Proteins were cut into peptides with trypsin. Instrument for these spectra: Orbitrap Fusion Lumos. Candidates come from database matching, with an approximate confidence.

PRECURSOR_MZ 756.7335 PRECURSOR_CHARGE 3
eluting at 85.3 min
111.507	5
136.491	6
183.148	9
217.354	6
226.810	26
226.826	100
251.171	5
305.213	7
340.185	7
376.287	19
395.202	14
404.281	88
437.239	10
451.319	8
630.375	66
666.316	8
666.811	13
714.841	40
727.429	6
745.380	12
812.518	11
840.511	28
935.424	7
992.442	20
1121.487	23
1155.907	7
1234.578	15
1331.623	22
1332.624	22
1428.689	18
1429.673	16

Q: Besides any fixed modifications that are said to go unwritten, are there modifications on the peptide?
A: Yes, the peptide bears a TMTpro tag on the N-terminus.

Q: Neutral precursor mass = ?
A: In daltons, 2267.179, from (m/z − 1.00728) × 3.

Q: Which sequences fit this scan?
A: [+304.2071]-VPEPLPPLEGYTFEGYR
Chance of being right: 0.99

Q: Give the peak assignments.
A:
mz,ion
395.20,y3+
935.42,y7+
992.44,y8+
1121.49,y9+
1234.58,y10+
1331.62,y11+
666.32,y11++
714.84,y12++
404.28,b1+
630.38,b3+
727.43,b4+
840.51,b5+
376.29,a1+
812.52,a5+
340.19,EPL internal
437.24,PEPL internal
305.21,intact tag
666.81,y11++ M+1
1332.62,y11+ M+1

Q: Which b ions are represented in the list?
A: b1, b3, b4 and b5.